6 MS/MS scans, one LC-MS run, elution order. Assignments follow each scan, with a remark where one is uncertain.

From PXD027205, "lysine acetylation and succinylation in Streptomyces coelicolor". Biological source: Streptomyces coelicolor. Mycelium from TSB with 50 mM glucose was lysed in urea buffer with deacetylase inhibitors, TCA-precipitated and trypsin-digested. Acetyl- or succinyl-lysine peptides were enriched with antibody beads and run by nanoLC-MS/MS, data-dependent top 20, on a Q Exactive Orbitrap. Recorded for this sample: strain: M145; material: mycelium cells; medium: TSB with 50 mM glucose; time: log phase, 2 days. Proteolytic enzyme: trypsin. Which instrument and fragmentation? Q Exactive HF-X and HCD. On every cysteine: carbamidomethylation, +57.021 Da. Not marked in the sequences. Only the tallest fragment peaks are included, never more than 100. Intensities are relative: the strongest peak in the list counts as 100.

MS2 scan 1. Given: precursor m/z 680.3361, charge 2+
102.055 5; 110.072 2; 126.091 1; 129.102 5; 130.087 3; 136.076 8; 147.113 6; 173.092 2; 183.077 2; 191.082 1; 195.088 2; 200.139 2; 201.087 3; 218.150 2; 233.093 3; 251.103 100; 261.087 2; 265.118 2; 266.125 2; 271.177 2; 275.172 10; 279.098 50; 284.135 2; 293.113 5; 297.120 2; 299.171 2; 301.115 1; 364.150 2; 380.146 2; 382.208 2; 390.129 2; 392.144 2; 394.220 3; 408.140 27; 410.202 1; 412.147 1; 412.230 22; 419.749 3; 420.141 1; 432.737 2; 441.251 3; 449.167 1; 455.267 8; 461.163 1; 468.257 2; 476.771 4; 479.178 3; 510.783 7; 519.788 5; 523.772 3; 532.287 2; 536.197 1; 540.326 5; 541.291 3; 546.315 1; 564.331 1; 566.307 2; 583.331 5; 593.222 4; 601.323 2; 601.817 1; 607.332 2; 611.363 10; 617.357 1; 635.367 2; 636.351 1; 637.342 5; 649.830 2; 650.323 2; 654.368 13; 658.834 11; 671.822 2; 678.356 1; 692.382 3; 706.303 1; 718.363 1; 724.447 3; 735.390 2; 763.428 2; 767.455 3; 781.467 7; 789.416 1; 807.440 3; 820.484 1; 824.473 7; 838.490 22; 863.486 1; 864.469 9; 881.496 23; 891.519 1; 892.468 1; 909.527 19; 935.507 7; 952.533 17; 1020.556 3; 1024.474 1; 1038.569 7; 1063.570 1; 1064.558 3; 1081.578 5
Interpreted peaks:
ion	m/z
Imm-E	102.055
Imm-H	110.072
y1-H2O	129.102
y1-NH3	130.087
Imm-Y	136.076
y1	147.113
int. EA-CO	173.092
int. EA-H2O	183.077
int. HG	195.088
y2-H2O	200.139
int. EA	201.087
y2	218.150
a2	251.103
b2-H2O	261.087
int. YE-CO	265.118
int. HGA	266.125
y3	275.172
b2	279.098
int. YE	293.113
int. AGGI	299.171
int. YEA	364.150
a3	380.146
b3-H2O	390.129
y4-H2O	394.220
b3	408.140
y4	412.230
y9-NH3^2+	432.737
y9^2+	441.251
b4-H2O	461.163
y10-NH3^2+	468.257
y10^2+	476.771
b4	479.178
y11-H2O^2+	532.287
b5	536.197
y11^2+	541.291
y5-NH3	566.307
y5	583.331
b6	593.222
y6-NH3	637.342
y6	654.368
parent-NH3^2+	671.822
b7	706.303
y7	767.455
y8-NH3	807.440
y8	824.473
y9-NH3	864.469
y9	881.496
y10-NH3	935.507
y10	952.533
y11-H2O	1063.570
y11-NH3	1064.558
y11	1081.578
Peptide call: DYEAGGIAK(+43.01)HGAK
Confidence: good, 90%

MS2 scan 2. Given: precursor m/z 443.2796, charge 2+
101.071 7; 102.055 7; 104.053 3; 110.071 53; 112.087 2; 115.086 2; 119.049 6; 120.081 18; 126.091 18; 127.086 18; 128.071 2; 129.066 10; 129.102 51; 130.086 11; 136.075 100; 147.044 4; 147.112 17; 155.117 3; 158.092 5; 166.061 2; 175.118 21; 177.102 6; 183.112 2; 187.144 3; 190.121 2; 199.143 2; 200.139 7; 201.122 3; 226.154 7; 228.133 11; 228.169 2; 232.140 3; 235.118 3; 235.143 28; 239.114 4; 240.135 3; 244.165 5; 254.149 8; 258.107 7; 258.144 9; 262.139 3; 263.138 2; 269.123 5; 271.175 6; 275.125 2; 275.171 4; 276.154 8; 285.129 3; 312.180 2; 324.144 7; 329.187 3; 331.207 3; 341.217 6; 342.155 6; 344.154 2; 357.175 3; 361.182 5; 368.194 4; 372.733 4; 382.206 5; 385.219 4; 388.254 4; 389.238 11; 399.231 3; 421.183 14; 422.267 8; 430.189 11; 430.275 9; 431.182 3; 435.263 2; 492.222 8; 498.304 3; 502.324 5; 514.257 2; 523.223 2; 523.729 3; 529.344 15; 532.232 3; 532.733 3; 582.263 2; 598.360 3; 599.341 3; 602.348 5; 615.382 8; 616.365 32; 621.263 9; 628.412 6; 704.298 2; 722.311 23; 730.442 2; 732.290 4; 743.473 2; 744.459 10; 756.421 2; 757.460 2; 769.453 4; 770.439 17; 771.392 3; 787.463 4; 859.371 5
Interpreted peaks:
ion	m/z
Imm-Q	101.071
y1-H2O	129.102
y1-NH3	130.086
y1	147.112
b2-NH3	254.149
y2-NH3	258.144
b2	271.175
y2	275.171
b3-NH3	368.194
b3	385.219
y3	388.254
b4	498.304
y5-NH3	598.360
y5	615.382
y6-NH3	769.453
Peptide call: VK(+43.01)NILQK
Confidence: speculative, 35%

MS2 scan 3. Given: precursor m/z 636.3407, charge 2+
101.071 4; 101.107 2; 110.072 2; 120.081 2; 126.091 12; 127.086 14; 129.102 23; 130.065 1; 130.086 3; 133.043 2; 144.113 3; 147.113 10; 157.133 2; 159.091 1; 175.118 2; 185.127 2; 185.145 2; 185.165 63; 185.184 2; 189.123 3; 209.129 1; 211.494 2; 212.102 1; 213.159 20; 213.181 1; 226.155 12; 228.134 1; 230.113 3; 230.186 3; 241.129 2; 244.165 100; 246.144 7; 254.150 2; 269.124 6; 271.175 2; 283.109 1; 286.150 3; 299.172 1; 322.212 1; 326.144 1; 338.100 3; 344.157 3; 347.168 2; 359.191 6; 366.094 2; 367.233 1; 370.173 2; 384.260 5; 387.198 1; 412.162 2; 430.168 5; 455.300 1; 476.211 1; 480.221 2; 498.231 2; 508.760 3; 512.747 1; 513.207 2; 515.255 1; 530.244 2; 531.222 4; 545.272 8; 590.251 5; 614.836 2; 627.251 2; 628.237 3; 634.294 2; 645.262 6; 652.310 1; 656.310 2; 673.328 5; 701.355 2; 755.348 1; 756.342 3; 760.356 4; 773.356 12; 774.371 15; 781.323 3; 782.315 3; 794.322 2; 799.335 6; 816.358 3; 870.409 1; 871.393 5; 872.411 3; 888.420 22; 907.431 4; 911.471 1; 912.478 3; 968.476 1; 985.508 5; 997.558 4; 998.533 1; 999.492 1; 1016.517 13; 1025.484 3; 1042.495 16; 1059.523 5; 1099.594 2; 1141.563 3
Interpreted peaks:
ion	m/z
Imm-Q	101.071
Imm-K	101.107
y1-H2O	129.102
y1-NH3	130.086
y1	147.113
Imm-W	159.091
a2	185.165
int. TQ-H2O	212.102
b2	213.159
y2-H2O	226.155
int. TQ	230.113
y2	244.165
int. VK(+43.01)	271.175
int. K(+43.01)N	286.150
int. NTQ-H2O	326.144
int. NTQ	344.157
y3	359.191
b3-NH3	367.233
b3	384.260
int. K(+43.01)NT	387.198
int. QWD	430.168
int. K(+43.01)NTQ	515.255
int. TQWD	531.222
y4	545.272
y5	673.328
y6	774.371
y7-H2O	870.409
y7-NH3	871.393
y7	888.420
y8-NH3	1042.495
y8	1059.523
y9-NH3	1141.563
Peptide call: LVK(+43.01)NTQWDPK
Confidence: good, 90%

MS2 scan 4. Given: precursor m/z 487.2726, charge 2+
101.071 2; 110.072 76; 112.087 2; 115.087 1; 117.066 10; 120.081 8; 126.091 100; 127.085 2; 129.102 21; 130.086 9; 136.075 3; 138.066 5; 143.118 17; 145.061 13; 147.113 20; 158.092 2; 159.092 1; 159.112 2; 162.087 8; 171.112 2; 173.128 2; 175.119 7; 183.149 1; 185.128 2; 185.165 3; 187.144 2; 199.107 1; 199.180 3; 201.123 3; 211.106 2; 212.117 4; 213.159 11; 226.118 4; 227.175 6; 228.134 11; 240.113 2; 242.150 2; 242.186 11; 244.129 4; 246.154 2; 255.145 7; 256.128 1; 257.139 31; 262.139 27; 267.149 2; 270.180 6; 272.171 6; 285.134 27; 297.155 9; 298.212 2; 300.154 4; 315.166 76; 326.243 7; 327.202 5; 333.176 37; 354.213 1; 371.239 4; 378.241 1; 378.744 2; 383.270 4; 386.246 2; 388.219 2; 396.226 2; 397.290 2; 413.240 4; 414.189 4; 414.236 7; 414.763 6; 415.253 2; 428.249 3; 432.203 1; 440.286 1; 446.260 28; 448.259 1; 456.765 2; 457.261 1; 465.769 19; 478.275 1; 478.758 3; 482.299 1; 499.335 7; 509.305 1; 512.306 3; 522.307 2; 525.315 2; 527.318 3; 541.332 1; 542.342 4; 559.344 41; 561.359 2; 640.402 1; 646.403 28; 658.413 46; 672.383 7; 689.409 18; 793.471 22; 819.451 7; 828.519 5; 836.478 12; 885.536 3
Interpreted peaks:
ion	m/z
Imm-H	110.072
Imm-R-NH3	112.087
Imm-F	120.081
y1-NH3	158.092
y1	175.119
y2-NH3	255.145
a2	257.139
y2	272.171
b2	285.134
y3-NH3	354.213
y3	371.239
b3-H2O	414.189
b3	432.203
parent-NH3^2+	478.758
y4-NH3	525.315
y4	542.342
y5-NH3	672.383
y5	689.409
y6-NH3	819.451
y6	836.478
Peptide call: HFFK(+43.01)VPR
Confidence: fair, 75%

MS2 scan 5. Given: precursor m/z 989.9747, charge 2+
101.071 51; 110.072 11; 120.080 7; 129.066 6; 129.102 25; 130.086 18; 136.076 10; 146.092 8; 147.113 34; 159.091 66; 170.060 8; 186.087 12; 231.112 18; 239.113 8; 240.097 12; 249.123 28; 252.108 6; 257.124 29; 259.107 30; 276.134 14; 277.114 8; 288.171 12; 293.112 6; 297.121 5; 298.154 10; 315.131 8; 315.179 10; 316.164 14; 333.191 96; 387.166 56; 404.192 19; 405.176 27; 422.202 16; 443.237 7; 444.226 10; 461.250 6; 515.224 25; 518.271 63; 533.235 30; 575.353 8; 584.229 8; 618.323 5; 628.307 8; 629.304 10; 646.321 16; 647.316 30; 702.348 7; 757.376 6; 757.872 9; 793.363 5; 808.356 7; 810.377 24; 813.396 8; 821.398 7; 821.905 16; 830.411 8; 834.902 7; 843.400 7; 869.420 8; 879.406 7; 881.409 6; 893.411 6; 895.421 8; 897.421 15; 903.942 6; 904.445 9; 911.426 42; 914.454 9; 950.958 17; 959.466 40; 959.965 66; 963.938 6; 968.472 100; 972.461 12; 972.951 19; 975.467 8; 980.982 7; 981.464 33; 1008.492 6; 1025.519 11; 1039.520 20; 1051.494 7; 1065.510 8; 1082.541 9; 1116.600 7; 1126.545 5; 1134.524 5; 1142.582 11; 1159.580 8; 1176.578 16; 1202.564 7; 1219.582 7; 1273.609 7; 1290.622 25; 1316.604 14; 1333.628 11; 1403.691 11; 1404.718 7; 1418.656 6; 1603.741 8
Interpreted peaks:
ion	m/z
Imm-Q	101.071
Imm-H	110.072
Imm-F	120.080
y1-H2O	129.102
y1-NH3	130.086
Imm-Y	136.076
y1	147.113
Imm-W	159.091
int. GQ	186.087
a2	249.123
int. NH	252.108
int. QQ	257.124
b2-H2O	259.107
int. FQ	276.134
int. YE	293.112
int. EGQ-H2O	297.121
int. EGQ	315.131
y2-H2O	315.179
y2-NH3	316.164
y2	333.191
b3-H2O	387.166
int. FQQ	404.192
b3	405.176
y3-H2O	443.237
y3-NH3	444.226
y3	461.250
b4-H2O	515.224
y4	518.271
b4	533.235
a5	618.323
b5-H2O	628.307
b5	646.321
y5	647.316
y6	810.377
y13-NH3^2+	843.400
a7	869.420
b7-H2O	879.406
y7-H2O	893.411
b7	897.421
y7	911.426
parent-NH3^2+	981.464
b8-NH3	1051.494
y9-NH3	1202.564
y9	1219.582
y10-NH3	1316.604
y10	1333.628
Peptide call: EFQQINHK(+43.01)TYEGQWK
Confidence: good, 90%

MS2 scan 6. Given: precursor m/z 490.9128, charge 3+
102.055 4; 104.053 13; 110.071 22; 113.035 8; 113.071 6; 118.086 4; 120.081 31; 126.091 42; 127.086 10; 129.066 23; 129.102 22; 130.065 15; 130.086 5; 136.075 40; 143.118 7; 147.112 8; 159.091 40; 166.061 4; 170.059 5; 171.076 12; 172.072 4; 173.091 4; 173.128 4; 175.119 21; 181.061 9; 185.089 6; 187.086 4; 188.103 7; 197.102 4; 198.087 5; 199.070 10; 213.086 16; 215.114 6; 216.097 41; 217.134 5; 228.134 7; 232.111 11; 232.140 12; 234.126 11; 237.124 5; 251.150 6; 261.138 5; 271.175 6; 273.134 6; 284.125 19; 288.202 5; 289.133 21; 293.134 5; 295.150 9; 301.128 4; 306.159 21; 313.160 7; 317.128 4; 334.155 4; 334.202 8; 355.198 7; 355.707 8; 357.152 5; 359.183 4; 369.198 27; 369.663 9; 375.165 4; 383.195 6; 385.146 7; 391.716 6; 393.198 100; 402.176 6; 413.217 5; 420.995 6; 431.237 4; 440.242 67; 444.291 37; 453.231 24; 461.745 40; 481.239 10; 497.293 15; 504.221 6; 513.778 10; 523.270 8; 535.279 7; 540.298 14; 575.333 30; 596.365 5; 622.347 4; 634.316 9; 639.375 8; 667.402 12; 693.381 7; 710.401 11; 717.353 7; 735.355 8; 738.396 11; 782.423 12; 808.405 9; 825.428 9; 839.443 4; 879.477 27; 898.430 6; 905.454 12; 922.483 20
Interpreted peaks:
ion	m/z
Imm-H	110.071
Imm-F	120.081
Imm-W	159.091
y1	175.119
a2	188.103
b2-H2O	198.087
b2-NH3	199.070
y2-NH3	215.114
b2	216.097
y2	232.140
int. PDA	284.125
y6^2+	355.707
y3	369.198
b3-NH3	385.146
b3	402.176
y7^2+	413.217
y8-NH3^2+	453.231
y8^2+	461.745
y4-NH3	523.270
y9^2+	535.279
y4	540.298
y6-NH3	693.381
y6	710.401
y7-NH3	808.405
y7	825.428
y8-NH3	905.454
y8	922.483
Peptide call: TNWFPDAVK(+43.01)HGR
Confidence: good, 90%